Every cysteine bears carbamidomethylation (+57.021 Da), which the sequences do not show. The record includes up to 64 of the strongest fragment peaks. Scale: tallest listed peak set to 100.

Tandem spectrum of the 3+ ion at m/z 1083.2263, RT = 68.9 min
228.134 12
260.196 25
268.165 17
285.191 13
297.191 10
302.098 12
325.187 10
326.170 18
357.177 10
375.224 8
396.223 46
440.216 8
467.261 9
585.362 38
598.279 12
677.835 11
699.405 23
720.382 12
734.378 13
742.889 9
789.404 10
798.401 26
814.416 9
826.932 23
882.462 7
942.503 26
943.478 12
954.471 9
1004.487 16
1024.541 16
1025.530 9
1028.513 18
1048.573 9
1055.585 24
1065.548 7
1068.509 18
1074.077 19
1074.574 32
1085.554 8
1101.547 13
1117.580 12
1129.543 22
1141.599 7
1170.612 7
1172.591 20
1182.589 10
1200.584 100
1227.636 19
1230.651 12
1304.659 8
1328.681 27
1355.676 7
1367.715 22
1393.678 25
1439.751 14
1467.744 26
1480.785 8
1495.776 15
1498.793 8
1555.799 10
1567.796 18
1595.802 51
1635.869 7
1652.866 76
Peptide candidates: {"DGELKRDESVAPGLQPGGLTGDLGWNPLDIK": 0.50, "DGEIKRDESVAPGLQPGGLTGDLGWNPLDIK": 0.50}
I/L variants: identical fragment masses.
Peak identities for the first candidate:
m/z 228.134: GGL internal
m/z 260.196: y2
m/z 268.165: VAP internal
m/z 302.098: b3
m/z 325.187: NPL internal
m/z 326.170: PLD internal
m/z 375.224: y3
m/z 396.223: PGLQ internal
m/z 440.216: NPLD internal
m/z 585.362: y5
m/z 677.835: b13 2+
m/z 699.405: y6
m/z 734.378: b14 2+
m/z 789.404: b15-H2O 2+
m/z 798.401: b15 2+
m/z 814.416: b7
m/z 826.932: y16 2+
m/z 882.462: y17-NH3 2+
m/z 942.503: y8
m/z 1024.541: y20 2+
m/z 1055.585: y9
m/z 1101.547: a10
m/z 1129.543: b10
m/z 1170.612: y10
m/z 1172.591: a11
m/z 1182.589: b11-H2O
m/z 1200.584: b11
m/z 1227.636: y11
m/z 1328.681: y12
m/z 1439.751: a14
m/z 1467.744: b14
m/z 1480.785: y14-H2O
m/z 1498.793: y14
m/z 1555.799: y15
m/z 1567.796: a15
m/z 1595.802: b15
m/z 1652.866: y16

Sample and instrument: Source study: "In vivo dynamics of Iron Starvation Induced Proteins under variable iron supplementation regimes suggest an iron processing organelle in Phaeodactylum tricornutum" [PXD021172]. This sample is of Phaeodactylum tricornutum origin. Sample details: material: cells. The digestion used trypsin. The instrument used was Q Exactive Plus.